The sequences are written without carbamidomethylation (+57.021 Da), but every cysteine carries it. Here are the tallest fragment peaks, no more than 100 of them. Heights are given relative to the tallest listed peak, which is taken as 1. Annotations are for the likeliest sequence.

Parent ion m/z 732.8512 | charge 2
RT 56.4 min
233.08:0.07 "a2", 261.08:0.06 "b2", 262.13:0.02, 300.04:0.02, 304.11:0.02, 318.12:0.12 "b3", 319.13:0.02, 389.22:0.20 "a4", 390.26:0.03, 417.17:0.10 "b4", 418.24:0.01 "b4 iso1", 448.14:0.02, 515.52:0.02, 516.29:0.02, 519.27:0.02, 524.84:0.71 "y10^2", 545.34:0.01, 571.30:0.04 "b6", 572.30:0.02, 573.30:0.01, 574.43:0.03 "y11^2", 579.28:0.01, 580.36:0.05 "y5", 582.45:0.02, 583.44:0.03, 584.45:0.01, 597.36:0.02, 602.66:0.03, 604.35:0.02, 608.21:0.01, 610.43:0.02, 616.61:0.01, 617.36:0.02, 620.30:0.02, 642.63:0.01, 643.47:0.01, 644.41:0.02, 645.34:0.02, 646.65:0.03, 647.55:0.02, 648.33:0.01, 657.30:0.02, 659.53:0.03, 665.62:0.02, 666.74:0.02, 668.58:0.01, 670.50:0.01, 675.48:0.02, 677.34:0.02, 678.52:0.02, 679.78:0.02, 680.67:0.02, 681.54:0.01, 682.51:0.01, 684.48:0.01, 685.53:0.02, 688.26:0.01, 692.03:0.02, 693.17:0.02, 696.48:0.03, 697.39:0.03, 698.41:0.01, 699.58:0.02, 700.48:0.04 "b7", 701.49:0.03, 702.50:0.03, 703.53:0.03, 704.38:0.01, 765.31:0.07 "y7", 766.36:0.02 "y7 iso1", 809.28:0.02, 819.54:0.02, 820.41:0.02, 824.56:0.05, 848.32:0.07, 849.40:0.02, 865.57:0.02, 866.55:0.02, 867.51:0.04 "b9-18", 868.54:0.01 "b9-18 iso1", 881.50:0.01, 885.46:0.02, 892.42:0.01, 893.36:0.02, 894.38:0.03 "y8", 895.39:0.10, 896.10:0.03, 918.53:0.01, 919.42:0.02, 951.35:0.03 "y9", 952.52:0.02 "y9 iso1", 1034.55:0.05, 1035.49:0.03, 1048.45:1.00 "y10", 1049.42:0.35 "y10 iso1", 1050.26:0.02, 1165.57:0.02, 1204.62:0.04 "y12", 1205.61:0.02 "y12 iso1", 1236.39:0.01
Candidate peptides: {"FLGVPGEGQGCTSR": "99%"}
Formula: C61H97N19O21S
Backbone bonds with an ion: 7 of 13
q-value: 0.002
Neutral mass: 1463.688 Da
Cleavage: one end was not made by the enzyme
Order taken from the database: F1-L2, G8-Q9, G10-R14

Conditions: Proteolysis was carried out with trypsin. The peptide ions were fragmented by CID; the mass spectrometer was LTQ Orbitrap Velos. Fragment tolerance: 0.5 m/z.